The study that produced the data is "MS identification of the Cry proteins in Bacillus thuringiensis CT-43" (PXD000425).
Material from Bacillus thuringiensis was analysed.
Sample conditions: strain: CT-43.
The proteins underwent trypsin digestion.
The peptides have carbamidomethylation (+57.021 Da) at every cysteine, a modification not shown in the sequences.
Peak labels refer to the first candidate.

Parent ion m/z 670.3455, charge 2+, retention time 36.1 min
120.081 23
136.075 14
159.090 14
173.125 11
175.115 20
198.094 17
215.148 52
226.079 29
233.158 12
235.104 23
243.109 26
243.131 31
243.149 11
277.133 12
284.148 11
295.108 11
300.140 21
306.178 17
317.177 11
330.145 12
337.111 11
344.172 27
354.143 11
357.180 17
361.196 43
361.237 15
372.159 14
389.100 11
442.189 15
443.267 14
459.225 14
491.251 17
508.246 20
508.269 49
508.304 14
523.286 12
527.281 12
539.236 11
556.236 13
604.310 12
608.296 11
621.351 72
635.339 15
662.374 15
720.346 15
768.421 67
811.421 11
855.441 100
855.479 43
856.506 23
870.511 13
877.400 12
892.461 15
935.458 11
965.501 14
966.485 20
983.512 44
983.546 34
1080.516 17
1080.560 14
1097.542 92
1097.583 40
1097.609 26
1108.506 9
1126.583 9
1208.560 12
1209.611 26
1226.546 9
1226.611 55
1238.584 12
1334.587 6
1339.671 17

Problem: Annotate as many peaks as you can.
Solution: y2 +WR 361.196, y3 +F 508.269, y4 +L 621.351, y5 +F 768.421, y6 +S 855.441, y7 +Q 983.512, y8 +N 1097.542, y9 +E 1226.611, b2 +IE 243.131, b3 +N 357.180, y2-NH3 344.172, y7-H2O 965.501, y7-NH3 966.485, y8-NH3 1080.516, int(NQ) 243.109, immonium F 120.081, immonium W 159.090

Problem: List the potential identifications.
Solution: IENQSFLFWR [0.99]

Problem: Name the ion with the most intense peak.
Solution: That peak, m/z 855.441, is y6: the last 6 residues (SFLFWR), charge 1+.

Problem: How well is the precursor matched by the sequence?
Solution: Computed m/z 670.3433, giving +3.3 ppm error.

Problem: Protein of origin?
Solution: Uncharacterized protein (Q8GHF4), residues 35 to 44 (not unique: other genes encoding it, 2).

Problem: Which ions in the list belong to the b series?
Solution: b2 and b3.